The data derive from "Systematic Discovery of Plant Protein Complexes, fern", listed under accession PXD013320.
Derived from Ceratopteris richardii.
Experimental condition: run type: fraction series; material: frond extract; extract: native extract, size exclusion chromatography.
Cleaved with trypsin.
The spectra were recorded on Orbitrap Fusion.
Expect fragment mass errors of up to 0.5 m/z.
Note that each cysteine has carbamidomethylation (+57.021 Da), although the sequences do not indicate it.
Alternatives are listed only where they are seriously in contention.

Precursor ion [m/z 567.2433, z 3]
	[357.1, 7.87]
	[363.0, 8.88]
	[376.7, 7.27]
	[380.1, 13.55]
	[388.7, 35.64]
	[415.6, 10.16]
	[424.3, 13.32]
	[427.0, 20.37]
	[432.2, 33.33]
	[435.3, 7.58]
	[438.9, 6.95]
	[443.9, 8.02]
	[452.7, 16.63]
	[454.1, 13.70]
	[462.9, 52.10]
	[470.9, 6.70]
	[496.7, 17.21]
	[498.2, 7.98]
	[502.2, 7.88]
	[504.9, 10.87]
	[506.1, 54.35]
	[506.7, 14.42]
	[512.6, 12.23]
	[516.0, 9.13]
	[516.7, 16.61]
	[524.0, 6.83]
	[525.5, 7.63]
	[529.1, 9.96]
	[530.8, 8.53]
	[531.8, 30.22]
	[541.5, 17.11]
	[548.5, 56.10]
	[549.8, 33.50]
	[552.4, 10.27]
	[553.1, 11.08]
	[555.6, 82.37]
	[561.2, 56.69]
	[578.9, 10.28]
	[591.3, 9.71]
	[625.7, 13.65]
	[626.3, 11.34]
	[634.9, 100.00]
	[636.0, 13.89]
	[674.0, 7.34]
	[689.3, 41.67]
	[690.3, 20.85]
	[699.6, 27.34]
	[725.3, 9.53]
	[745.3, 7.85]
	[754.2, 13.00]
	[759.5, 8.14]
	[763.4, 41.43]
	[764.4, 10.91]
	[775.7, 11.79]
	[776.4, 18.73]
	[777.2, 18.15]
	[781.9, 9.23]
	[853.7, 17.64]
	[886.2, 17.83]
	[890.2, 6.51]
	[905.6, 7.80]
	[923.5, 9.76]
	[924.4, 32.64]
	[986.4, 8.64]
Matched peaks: 432.2 = y3+, 561.2 = y4+, 689.3 = y5+, 776.4 = y6+, 388.7 = y6++, 424.3 = y7++, 452.7 = y8++, 380.1 = b3+, 924.4 = b9+, 462.9 = b9++, 506.1 = b10++, 634.9 = b12++, 763.4 = b14++, 725.3 = b6+ or y13++, 690.3 = y5+ isotope
Proposed sequence: IHEDDDAGASQEEQR
Posterior probability: 99%
Modifications: none | Share of listed intensity explained: 43% | Backbone bonds with an ion: 8 of 14 | Protein match: Uncharacterized protein (KP509_07G019100, A0A8T2UCG8) | Taxon: Ceratopteris richardii | Precursor neutral mass: 1698.708 Da